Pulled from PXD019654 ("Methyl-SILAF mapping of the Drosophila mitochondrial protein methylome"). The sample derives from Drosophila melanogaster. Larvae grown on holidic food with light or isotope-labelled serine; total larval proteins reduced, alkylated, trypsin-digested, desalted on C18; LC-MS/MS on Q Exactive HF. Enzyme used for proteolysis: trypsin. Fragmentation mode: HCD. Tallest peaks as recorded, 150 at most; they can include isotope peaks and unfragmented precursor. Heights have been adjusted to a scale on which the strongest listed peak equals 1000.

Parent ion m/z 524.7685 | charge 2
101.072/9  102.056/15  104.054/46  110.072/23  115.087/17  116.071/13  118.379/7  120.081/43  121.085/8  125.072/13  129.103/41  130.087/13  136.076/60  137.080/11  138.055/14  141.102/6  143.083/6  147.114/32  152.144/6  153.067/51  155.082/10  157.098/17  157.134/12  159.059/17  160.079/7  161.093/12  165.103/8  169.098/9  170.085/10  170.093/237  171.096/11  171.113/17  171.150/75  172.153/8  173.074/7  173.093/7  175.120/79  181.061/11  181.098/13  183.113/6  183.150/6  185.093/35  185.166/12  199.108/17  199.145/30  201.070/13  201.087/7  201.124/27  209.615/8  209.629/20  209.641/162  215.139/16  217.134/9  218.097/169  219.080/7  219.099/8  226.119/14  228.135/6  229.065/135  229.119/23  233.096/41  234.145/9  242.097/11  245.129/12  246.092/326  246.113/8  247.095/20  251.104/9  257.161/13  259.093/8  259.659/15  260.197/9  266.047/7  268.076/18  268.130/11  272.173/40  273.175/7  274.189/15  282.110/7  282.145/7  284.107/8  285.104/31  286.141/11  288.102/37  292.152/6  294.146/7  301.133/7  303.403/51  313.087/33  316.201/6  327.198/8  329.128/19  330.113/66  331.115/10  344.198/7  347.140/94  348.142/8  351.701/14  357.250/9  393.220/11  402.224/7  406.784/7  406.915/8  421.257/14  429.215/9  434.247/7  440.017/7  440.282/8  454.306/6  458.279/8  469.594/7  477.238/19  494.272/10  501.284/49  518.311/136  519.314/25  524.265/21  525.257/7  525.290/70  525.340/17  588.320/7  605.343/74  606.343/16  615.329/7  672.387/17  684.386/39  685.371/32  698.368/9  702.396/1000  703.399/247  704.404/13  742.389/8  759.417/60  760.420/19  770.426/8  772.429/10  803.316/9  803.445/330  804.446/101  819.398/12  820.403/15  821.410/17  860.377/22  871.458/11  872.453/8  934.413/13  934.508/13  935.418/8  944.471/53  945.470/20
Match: NMTPSPFVR
Reliability: almost certain, 99%
Theoretical neutral mass: 1047.5172 Da
Explained intensity: 63%
Protein's organism: Drosophila melanogaster
Neutral mass: 1047.522 Da
Residues whose order the peaks leave open: N1-M2
Identified fragments:
175.12  y1
274.19  y2
421.26  y3
518.31  y4
259.66  y4++
605.34  y5
702.40  y6
351.70  y6++
803.45  y7
402.22  y7++
246.09  b2
347.14  b3
257.16  y2-NH3
501.28  y4-NH3
588.32  y5-NH3
684.39  y6-H2O
685.37  y6-NH3
393.22  y7-H2O++
229.07  b2-NH3
329.13  b3-H2O
330.11  b3-NH3
218.10  a2
157.10  int. PS-CO
171.11  int. TP-CO
181.10  int. TP-H2O
185.09  int. PS
199.11  int. TP
217.13  int. PF-CO
233.10  int. MT
245.13  int. PF
268.13  int. TPS-H2O
282.15  int. PSP
286.14  int. TPS
344.20  int. PFV
429.22  int. PSPF
104.05  M immonium
120.08  F immonium
121.09  F immonium isotope
219.10  a2 isotope
247.10  b2 isotope
331.12  b3-NH3 isotope
348.14  b3 isotope
519.31  y4 isotope
606.34  y5 isotope
703.40  y6 isotope
704.40  y6 2nd isotope
804.45  y7 isotope